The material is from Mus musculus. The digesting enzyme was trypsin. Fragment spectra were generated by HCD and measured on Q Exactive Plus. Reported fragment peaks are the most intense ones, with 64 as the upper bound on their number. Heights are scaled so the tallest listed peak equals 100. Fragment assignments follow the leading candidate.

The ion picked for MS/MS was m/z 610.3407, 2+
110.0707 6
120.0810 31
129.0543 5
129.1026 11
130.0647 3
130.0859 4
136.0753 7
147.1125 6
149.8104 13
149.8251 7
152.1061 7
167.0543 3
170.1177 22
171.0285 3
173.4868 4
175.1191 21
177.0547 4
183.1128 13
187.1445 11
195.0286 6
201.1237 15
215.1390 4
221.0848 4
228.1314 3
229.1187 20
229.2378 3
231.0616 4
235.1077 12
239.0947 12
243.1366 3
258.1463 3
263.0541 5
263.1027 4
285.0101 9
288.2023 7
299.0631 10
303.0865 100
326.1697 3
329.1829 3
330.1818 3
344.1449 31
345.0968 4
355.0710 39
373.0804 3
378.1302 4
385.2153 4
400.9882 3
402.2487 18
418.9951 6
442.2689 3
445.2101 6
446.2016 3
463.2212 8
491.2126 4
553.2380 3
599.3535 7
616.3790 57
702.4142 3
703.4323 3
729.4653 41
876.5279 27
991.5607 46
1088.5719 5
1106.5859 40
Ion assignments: {"120.0810": "F immonium", "175.1191": "y1", "201.1237": "a2", "229.1187": "b2", "231.0616": "internal DD", "235.1077": "internal DF-CO", "263.1027": "internal DF", "288.2023": "y2", "329.1829": "internal K(hib)N", "344.1449": "b3", "378.1302": "internal DDF", "385.2153": "y3-NH3", "402.2487": "y3", "442.2689": "internal IK(hib)N", "463.2212": "a4", "491.2126": "b4", "599.3535": "y4-NH3", "616.3790": "y4", "729.4653": "y5", "876.5279": "y6", "991.5607": "y7", "1088.5719": "y8-H2O", "1106.5859": "y8"}
Proposed peptide: LDDFIK(hib)NLR [0.90]
Mods: hydroxyisobutyrylation on K6; Theoretical neutral mass: 1218.6608 Da; Mass error: +4.9 ppm; Matched intensity: 53%; Cleavages seen: 8 of 8; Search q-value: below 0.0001